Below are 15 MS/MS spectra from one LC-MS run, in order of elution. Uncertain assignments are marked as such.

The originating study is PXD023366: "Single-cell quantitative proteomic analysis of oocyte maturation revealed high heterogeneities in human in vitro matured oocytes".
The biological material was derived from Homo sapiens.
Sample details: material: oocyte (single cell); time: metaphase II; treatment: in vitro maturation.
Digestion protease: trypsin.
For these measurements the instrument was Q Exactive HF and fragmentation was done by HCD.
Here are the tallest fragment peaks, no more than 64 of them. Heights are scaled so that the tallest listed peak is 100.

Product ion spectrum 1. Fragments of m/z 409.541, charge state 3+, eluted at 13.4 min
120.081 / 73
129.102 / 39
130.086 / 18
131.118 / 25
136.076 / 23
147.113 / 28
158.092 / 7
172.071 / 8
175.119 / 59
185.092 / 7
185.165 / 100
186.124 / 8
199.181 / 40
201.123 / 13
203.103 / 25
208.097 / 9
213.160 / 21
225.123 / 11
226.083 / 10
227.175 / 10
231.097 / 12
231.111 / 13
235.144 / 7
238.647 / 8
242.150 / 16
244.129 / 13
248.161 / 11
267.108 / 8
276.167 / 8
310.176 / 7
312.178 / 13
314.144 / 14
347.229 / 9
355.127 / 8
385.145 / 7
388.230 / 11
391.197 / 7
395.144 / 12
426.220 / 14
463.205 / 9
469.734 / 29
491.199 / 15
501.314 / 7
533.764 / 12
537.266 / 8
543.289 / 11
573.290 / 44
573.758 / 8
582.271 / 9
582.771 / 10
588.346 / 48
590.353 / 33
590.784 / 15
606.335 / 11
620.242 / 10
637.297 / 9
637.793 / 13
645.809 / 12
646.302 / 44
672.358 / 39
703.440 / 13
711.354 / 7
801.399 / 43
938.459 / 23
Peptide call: no peptide assigned
Neutral mass: 1225.601 Da

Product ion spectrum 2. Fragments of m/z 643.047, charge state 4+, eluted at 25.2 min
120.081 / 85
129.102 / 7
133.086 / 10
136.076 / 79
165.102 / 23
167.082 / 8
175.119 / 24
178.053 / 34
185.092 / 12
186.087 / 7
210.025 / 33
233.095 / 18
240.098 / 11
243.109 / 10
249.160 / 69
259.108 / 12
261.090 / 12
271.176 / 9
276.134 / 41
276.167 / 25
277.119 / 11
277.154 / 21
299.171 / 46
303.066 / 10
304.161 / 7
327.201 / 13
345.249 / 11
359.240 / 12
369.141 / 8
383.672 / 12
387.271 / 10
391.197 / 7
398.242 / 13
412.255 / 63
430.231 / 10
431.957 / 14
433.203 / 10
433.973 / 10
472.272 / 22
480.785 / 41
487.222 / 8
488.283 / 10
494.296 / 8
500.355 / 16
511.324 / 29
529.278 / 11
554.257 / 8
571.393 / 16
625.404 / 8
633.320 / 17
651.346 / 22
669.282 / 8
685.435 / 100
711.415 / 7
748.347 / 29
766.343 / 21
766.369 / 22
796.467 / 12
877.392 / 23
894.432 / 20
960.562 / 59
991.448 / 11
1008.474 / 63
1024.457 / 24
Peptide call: QQEVLENHFKEEQYPDYDTR via the M+1 peak
Confidence in the match: medium, 80%
Other candidates: QQEVLEN(+0.98)HFKEEQYPDYDTR, very low, 5%
A deamidated peptide is hard to tell from a heavier isotope of the unmodified one.
Protein: Tetra-peptide repeat homeobox-like protein (TPRXL, Q17RH7); Neutral mass: 2568.159 Da (M+1 peak)
Peak assignments (best match):
- y1, 175.119
- y2, 276.167
- y3, 391.197
- y4, 554.257
- y5, 669.282
- y6, 766.343
- y6(2+), 383.672
- b2-NH3, 240.098
- b3-NH3, 369.141
- imm. F, 120.081
- imm. Y, 136.076

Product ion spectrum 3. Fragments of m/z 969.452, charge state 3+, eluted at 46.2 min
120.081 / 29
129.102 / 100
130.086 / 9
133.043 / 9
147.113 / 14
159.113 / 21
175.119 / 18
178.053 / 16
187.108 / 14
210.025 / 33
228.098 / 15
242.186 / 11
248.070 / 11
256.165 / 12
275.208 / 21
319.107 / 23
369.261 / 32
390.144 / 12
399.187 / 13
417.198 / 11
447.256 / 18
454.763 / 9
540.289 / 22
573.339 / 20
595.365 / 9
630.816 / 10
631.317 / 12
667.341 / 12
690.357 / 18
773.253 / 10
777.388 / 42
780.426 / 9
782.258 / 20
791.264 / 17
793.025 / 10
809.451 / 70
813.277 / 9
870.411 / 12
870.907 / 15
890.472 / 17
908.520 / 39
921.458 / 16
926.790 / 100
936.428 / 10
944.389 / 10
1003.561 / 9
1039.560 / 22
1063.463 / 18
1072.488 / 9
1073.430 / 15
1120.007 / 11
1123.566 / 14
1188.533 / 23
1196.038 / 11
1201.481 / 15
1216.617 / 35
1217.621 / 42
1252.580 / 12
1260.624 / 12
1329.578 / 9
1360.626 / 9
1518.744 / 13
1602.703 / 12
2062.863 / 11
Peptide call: SVTEIHLYFEEEVKQEEC(+57.02)DHLDR via the M+1 peak
Confidence in the match: high, 99%
Monoisotopic mass: 2904.3236 Da; Protein: NACHT, LRR and PYD domains-containing protein 4 (NLRP4, Q96MN2); Neutral mass: 2905.334 Da (M+1 peak)
Peak assignments:
- y1, 175.119
- y4, 540.289
- y7, 944.389
- y8, 1073.430
- y9, 1201.481
- y10, 1329.578
- y16(2+), 1063.463
- y17(2+), 1120.007
- y18(2+), 1188.533
- b2, 187.108
- b4, 417.198
- b6, 667.341
- b7, 780.426
- b4-H2O, 399.187
- a2, 159.113
- imm. F, 120.081
- imm. C(cam), 133.043

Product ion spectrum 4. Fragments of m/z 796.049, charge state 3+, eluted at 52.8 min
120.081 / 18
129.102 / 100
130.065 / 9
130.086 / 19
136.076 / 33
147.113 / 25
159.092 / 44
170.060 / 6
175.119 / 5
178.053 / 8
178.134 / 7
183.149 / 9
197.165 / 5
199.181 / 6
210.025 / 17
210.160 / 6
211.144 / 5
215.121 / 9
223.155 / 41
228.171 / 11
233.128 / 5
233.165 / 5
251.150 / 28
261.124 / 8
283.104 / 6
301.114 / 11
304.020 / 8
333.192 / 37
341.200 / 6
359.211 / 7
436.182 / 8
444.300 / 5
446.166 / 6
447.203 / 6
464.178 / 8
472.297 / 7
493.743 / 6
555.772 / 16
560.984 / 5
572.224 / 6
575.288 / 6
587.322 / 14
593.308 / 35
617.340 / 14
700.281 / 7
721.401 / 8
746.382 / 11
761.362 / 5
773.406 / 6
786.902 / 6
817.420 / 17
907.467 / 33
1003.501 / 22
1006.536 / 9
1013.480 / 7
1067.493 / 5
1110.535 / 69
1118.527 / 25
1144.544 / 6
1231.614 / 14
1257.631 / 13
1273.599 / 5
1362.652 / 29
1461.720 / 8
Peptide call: HISEGCVFIYCQVGEKPYWK
Confidence in the match: fairly high, 90%
Monoisotopic mass: 2385.1286 Da; Protein: Thioredoxin domain-containing protein 17 (TXNDC17, Q9BRA2); Neutral mass: 2385.125 Da
Peak assignments:
- y1, 147.113
- y2, 333.192
- y4, 593.308
- y5, 721.401
- y7, 907.467
- y8, 1006.536
- b2, 251.150
- b9(2+), 493.743
- y1-H2O, 129.102
- y1-NH3, 130.086
- a2, 223.155
- internal PYW, 447.203
- imm. F, 120.081
- imm. Y, 136.076
- imm. W, 159.092

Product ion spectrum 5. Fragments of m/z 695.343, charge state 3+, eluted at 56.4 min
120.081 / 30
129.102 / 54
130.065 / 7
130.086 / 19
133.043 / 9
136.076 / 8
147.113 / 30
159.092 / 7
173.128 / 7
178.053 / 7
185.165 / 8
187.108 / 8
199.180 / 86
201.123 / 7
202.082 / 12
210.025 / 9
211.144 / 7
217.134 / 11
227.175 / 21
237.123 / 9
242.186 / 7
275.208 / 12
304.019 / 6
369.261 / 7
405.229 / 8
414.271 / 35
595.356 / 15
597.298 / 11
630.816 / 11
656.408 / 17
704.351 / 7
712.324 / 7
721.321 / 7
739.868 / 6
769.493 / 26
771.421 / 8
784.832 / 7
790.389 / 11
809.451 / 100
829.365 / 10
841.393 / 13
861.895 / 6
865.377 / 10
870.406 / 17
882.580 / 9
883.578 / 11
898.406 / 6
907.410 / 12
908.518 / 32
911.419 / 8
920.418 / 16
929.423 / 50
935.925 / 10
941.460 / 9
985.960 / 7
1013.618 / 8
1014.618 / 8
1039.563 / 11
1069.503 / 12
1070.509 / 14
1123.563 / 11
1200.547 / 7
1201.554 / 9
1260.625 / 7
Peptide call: LISLTDENALSGNEELTVK + a potassium ion in place of a proton (+37.956 Da) (site open)
Confidence in the match: very low, 35%
Neutral mass: 2083.007 Da
Peak assignments:
- y1, 147.113
- y13(2+), 721.321
- y15(2+), 829.365
- y17(2+), 929.423
- y18(2+), 985.960
- b2, 227.175
- y1-H2O, 129.102
- y1-NH3, 130.086
- y13-H2O(2+), 712.324
- y17-H2O(2+), 920.418
- a2, 199.180

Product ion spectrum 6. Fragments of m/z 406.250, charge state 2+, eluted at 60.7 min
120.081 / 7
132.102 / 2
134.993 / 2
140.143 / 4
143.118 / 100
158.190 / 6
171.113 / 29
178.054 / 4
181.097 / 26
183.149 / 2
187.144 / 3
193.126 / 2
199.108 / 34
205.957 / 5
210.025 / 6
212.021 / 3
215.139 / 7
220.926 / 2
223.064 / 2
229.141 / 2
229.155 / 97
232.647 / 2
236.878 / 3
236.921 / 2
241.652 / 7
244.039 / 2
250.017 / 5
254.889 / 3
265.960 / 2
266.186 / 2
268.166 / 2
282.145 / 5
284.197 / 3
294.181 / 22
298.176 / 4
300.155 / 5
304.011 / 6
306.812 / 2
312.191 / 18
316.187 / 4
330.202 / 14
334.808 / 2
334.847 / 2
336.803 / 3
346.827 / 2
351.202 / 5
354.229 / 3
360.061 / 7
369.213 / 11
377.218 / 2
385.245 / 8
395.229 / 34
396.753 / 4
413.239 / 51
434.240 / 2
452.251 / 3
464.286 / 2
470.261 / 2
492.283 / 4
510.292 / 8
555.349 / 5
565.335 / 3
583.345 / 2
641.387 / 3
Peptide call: GLPTITPL
Confidence in the match: high, 99%
Monoisotopic mass: 810.4851 Da; Protein: Astacin-like metalloendopeptidase (ASTL, Q6HA08); Neutral mass: 810.485 Da
Peak assignments:
- y1, 132.102
- y2, 229.155
- y3, 330.202
- y6, 641.387
- b2, 171.113
- b3, 268.166
- b4, 369.213
- b6, 583.345
- y3-H2O, 312.191
- b4-H2O, 351.202
- b5-H2O, 464.286
- b6-H2O, 565.335
- a2, 143.118
- a6, 555.349
- internal PT-H2O, 181.097
- internal TI-CO, 187.144
- internal PT, 199.108
- internal TI, 215.139
- internal TIT-H2O, 298.176
- internal TIT, 316.187
- internal PTIT, 413.239
- internal PTITP, 510.292

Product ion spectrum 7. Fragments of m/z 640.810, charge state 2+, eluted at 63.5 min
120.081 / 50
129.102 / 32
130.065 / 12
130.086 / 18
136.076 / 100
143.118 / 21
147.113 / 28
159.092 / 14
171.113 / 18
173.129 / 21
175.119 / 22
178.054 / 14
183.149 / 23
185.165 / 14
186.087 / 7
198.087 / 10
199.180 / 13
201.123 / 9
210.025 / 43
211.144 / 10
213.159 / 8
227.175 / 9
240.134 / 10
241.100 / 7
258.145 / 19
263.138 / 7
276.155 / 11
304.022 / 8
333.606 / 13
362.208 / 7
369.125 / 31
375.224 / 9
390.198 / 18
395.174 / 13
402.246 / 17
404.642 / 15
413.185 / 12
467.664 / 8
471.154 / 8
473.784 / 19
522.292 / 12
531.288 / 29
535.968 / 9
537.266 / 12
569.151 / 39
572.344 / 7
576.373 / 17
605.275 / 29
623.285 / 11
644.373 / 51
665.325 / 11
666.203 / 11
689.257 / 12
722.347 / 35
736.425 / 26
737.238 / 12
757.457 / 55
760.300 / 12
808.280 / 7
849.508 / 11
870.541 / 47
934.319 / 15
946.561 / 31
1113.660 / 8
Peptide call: TSGAEIGGAFGGEK
Confidence in the match: fairly high, 90%
Monoisotopic mass: 1279.6044 Da; Protein: Alpha-aminoadipic semialdehyde dehydrogenase (ALDH7A1, P49419); Neutral mass: 1279.605 Da
Peak assignments:
- y1, 147.113
- y2, 276.155
- y4, 390.198
- y5, 537.266
- y7, 665.325
- y8, 722.347
- y1-H2O, 129.102
- y1-NH3, 130.086
- y2-H2O, 258.145
- imm. F, 120.081

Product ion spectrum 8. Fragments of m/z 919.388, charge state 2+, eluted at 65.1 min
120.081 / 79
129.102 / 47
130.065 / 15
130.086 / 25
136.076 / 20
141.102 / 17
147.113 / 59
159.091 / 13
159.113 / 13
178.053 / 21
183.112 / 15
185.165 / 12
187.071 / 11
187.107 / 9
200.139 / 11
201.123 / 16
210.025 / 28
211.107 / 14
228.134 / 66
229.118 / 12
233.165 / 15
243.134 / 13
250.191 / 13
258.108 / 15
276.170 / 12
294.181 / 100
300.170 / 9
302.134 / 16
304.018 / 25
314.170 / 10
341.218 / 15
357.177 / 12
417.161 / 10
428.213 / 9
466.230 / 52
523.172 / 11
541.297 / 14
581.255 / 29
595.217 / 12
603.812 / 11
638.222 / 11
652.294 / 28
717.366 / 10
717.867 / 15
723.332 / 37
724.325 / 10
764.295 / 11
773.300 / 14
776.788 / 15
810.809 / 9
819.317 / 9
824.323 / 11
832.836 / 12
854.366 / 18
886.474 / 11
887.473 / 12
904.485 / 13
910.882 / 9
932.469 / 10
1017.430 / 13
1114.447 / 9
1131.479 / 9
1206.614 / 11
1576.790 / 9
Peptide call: LNLEAINYMAADGDFK, carrying an iron(III) ion in place of three protons (+52.911 Da) at an undetermined site
Confidence in the match: fairly high, 90%
Protein: Galectin-1 (LGALS1, P09382); Neutral mass: 1836.761 Da
Peak assignments:
- y1, 147.113
- y2, 294.181
- y4, 466.230
- y5, 581.255
- y6, 652.294
- y7, 723.332
- y8, 854.366
- y9, 1017.430
- y10, 1131.479
- b2, 228.134
- b3, 341.218
- b4, 523.172
- y1-H2O, 129.102
- y1-NH3, 130.086
- y2-H2O, 276.170
- y10-NH3, 1114.447
- b2-NH3, 211.107
- a2, 200.139
- internal AD, 187.071
- internal AAD, 258.108
- imm. F, 120.081
- imm. Y, 136.076

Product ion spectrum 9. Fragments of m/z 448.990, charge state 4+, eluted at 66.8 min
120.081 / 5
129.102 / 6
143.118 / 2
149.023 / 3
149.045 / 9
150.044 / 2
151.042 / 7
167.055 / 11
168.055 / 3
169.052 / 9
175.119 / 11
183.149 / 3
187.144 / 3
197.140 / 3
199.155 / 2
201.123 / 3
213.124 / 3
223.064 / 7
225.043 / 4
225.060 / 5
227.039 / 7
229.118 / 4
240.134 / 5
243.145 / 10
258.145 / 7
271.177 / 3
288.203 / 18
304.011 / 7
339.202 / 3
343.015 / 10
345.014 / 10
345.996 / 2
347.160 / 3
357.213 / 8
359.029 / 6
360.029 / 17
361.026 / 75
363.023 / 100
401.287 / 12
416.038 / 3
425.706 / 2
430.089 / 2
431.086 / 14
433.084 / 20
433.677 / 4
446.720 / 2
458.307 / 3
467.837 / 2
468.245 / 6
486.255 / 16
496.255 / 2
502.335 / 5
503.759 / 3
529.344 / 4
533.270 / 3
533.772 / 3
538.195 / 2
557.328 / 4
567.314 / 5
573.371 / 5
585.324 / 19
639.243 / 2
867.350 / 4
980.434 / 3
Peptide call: KEVEVVEIIQATIIR plus an iron(III) ion in place of three protons (+52.911 Da), site not determined
Confidence in the match: fairly high, 90%
Protein: Major vault protein (MVP, Q14764); Neutral mass: 1791.931 Da
Peak assignments:
- y1, 175.119
- y2, 288.203
- y3, 401.287
- y4, 502.335
- y5, 573.371
- b2, 258.145
- b3, 357.213
- b4, 486.255
- b5, 585.324
- b7(2+), 433.677
- y2-NH3, 271.177
- b2-H2O, 240.134
- b3-H2O, 339.202
- b4-H2O, 468.245
- b5-H2O, 567.314
- a5, 557.328

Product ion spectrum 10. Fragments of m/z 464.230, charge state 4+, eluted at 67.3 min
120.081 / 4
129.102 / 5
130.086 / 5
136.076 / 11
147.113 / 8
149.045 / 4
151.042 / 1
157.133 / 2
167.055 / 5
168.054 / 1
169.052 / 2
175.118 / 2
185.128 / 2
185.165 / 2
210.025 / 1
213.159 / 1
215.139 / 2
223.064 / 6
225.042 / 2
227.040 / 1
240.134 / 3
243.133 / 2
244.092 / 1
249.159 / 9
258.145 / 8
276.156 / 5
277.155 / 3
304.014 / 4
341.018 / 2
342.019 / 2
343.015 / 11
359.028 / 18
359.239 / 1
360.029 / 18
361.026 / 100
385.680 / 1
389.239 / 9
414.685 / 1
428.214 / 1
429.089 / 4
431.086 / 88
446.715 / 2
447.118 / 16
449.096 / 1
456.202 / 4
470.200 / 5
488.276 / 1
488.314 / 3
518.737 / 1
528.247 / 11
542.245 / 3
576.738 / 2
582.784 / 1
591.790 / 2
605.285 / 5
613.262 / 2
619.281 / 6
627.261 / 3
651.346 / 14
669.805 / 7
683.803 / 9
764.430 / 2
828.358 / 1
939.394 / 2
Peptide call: LAQDPFPLYPGEVLEK, carrying a calcium ion in place of two protons (+37.947 Da) at an undetermined site
Confidence in the match: low, 40%
Neutral mass: 1852.891 Da
Peak assignments:
- y1, 147.113
- y2, 276.156
- y3, 389.239
- y10(2+), 591.790
- b2, 185.128
- b4, 428.214
- y1-H2O, 129.102
- y1-NH3, 130.086
- y2-H2O, 258.145
- y10-H2O(2+), 582.784
- a2, 157.133
- imm. F, 120.081
- imm. Y, 136.076

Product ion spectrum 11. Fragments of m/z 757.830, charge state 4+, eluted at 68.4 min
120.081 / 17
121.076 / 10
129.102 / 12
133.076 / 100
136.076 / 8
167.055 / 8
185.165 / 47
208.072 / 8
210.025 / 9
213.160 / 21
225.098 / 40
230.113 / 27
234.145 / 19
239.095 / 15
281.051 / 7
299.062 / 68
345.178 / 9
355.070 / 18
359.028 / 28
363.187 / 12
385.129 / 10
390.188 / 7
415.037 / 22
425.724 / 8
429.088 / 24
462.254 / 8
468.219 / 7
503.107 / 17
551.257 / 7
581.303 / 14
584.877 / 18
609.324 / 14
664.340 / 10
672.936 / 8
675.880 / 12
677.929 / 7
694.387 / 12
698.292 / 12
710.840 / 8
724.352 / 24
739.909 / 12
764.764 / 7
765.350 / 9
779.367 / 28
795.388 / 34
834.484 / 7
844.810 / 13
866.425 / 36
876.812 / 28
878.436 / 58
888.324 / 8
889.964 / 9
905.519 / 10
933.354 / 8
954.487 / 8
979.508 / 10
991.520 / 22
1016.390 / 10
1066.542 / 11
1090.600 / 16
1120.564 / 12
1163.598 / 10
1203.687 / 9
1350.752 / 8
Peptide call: SHC(+57.02)IAEVENDEM(+15.99)PADLPSLAADFVESK with a potassium ion in place of a proton (+37.956 Da); the site is not settled
Confidence in the match: fairly high, 90%
Protein: Albumin (ALB, P02768); Neutral mass: 3027.291 Da
Peak assignments:
- y2, 234.145
- y3, 363.187
- y4, 462.254
- y5, 609.324
- y6, 724.352
- y7, 795.388
- y8, 866.425
- y9, 979.508
- y10, 1066.542
- y11, 1163.598
- b2, 225.098
- b3, 385.129
- b6, 698.292
- b15(2+), 876.812
- b16(2+), 933.354
- y1-H2O, 129.102
- y3-H2O, 345.178
- b18-H2O(2+), 1016.390
- imm. F, 120.081

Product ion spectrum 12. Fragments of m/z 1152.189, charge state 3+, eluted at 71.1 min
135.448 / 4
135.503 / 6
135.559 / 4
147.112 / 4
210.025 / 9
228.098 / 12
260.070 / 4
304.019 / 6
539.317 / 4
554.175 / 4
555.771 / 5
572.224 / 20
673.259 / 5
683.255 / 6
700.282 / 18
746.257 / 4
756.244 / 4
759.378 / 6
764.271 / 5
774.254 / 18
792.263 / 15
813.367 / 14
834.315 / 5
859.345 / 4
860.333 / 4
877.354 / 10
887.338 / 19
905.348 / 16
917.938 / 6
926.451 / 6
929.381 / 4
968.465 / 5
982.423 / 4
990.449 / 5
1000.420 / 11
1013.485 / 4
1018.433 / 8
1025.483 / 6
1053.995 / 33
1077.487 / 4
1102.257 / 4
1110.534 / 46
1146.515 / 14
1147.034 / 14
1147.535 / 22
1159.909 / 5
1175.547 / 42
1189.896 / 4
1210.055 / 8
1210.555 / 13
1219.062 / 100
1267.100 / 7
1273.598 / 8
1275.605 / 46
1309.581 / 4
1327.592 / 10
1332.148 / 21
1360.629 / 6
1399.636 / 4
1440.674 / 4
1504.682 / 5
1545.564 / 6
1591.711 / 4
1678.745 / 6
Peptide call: WDDSGNDIIVLAKQMC(+57.02)M(+15.99)IMMEMTDFTRGK via the M+2 peak
Confidence in the match: very low, 15%
Other candidates: WDDSGNDIIVLAKQMC(+57.02)MIMM(+15.99)EMTDFTRGK via the M+2 peak, very low, 10%; WDDSGNDIIVLAKQMC(+57.02)MIM(+15.99)MEMTDFTRGK via the M+2 peak, very low, 10%; WDDSGNDIIVLAKQM(+15.99)C(+57.02)MIMMEMTDFTRGK via the M+2 peak, very low, 10%
The site of the modification is ambiguous.
Neutral mass: 3453.545 Da (M+2 peak)
Peak assignments (best match):
- y1, 147.112
- y20(2+), 1219.062
- y21(2+), 1275.605
- y22(2+), 1332.148
- y20-H2O(2+), 1210.055
- y21-NH3(2+), 1267.100
- y20-H2O(2+) 13C, 1210.555

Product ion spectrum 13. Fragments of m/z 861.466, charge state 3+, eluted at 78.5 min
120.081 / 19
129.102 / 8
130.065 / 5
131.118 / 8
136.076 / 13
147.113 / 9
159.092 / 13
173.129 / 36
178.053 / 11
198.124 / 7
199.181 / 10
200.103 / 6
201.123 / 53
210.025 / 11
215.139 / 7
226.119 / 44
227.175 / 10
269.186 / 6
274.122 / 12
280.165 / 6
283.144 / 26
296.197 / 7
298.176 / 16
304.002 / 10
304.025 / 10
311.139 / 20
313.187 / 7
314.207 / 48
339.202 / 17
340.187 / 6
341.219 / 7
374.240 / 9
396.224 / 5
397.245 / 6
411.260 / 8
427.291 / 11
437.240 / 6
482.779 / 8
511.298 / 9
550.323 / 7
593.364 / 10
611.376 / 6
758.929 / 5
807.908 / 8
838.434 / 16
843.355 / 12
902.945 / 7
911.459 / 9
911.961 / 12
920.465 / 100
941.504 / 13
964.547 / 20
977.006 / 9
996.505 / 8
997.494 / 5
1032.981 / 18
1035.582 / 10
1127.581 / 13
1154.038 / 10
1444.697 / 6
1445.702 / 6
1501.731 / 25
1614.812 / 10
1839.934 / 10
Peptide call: SLLLTTIPQIGSTEWSETLHNLK via the M+1 peak
Confidence in the match: fairly high, 90%
Monoisotopic mass: 2580.3799 Da; Protein: S-methyl-5'-thioadenosine phosphorylase (MTAP, Q13126); Neutral mass: 2581.376 Da (M+1 peak)
Peak assignments:
- y1, 147.113
- y3, 374.240
- y4, 511.298
- y8, 941.504
- y9, 1127.581
- y12, 1444.697
- y13, 1501.731
- y14, 1614.812
- y14(2+), 807.908
- y16, 1839.934
- y16(2+), 920.465
- y17(2+), 977.006
- b2, 201.123
- b3, 314.207
- b4, 427.291
- y1-H2O, 129.102
- y16-H2O(2+), 911.459
- b3-H2O, 296.197
- b6-H2O, 611.376
- a2, 173.129
- internal PQ-CO, 198.124
- internal LL-CO, 199.181
- internal LT, 215.139
- internal PQ, 226.119
- internal LL, 227.175
- internal IPQ, 339.202
- internal PQIG, 396.224
- imm. W, 159.092
- y16-H2O(2+) 13C, 911.961
- y12 13C, 1445.702

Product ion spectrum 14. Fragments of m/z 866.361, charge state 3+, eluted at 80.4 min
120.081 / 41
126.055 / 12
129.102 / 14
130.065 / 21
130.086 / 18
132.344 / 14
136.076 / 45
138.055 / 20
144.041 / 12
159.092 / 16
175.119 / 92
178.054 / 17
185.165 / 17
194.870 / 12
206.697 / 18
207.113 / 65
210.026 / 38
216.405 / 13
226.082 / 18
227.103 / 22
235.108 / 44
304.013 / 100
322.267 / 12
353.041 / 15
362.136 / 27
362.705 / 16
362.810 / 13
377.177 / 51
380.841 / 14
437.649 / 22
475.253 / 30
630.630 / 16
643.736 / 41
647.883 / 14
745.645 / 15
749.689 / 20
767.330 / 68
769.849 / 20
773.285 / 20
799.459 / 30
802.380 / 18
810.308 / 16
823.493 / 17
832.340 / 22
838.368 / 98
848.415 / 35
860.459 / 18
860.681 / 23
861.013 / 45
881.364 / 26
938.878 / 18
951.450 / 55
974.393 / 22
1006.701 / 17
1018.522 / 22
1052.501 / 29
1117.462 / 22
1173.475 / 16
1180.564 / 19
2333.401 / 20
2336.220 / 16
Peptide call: SFENTAADWPEMQTLAGAFDSDR plus a potassium ion in place of a proton (+37.956 Da), site not determined
Confidence in the match: fairly high, 90%
Protein: NACHT, LRR and PYD domains-containing protein 5 (NLRP5, P59047); Neutral mass: 2596.061 Da
Peak assignments:
- y1, 175.119
- y3, 377.177
- y7, 767.330
- y8, 838.368
- y9, 951.450
- y10, 1052.501
- y11, 1180.564
- y15(2+), 881.364
- y16(2+), 938.878
- y17(2+), 974.393
- y20(2+), 1117.462
- b2, 235.108
- y21-NH3(2+), 1173.475
- a2, 207.113
- precursor-NH3(3+), 860.681
- imm. F, 120.081
- imm. W, 159.092
- precursor-NH3(3+) 13C, 861.013

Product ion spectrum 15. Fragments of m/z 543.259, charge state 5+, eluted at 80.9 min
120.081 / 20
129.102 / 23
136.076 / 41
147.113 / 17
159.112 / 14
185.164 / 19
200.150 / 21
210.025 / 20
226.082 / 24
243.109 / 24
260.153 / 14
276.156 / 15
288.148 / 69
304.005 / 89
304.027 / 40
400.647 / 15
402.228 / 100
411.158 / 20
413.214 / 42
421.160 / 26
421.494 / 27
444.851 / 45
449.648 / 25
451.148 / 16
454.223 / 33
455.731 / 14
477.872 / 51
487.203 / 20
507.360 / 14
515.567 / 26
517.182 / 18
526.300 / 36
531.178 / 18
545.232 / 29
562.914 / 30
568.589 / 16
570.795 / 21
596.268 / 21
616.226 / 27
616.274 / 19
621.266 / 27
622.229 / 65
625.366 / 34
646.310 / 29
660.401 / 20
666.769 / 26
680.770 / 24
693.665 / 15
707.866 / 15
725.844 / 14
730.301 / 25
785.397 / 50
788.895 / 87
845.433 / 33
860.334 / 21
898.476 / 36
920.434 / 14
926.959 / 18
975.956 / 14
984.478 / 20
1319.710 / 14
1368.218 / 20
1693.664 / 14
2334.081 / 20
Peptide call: none found
Neutral mass: 2711.259 Da